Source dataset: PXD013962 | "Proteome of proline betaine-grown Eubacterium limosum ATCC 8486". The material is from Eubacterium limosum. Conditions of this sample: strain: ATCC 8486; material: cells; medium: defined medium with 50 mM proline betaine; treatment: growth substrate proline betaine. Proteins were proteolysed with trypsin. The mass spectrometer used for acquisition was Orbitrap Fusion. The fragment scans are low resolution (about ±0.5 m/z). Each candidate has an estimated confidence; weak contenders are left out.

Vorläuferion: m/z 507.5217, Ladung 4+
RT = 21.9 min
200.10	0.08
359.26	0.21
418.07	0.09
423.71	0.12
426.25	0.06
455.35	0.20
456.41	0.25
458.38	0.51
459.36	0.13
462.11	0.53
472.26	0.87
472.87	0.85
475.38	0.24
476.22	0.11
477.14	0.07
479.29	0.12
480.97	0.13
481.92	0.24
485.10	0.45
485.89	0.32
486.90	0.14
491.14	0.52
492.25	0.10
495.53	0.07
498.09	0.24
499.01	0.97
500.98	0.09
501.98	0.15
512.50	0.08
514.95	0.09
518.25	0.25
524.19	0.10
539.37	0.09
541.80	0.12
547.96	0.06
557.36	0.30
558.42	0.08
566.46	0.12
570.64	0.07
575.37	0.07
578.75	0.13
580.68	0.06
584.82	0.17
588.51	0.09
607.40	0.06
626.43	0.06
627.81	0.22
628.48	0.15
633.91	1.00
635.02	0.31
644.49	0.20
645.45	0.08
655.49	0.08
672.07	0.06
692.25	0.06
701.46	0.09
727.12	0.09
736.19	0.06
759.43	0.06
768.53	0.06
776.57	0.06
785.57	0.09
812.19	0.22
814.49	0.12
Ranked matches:
#1 KFESGSLRPEHDSVVALR (99%)
Mass error: -0.9 ppm; Explained intensity: 35%; Bonds covered: 10 of 17; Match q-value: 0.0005; Stretches of unproven order: F2-E3, G5-P9, A16-R18
Ions assigned:
633.91  y17³⁺
462.11  b12³⁺
491.14  b13³⁺
458.38  y4
557.36  y5
812.19  y15²⁺
359.26  y3
644.49  y6
501.98  b9²⁺
459.36  y4 M+1
566.46  b10²⁺
524.19  b14³⁺
785.57  b14²⁺
539.37  y5-H2O
645.45  y6 M+1
558.42  y5 M+1
759.43  y7
736.19  b13²⁺
776.57  b14-H2O²⁺
768.53  y14²⁺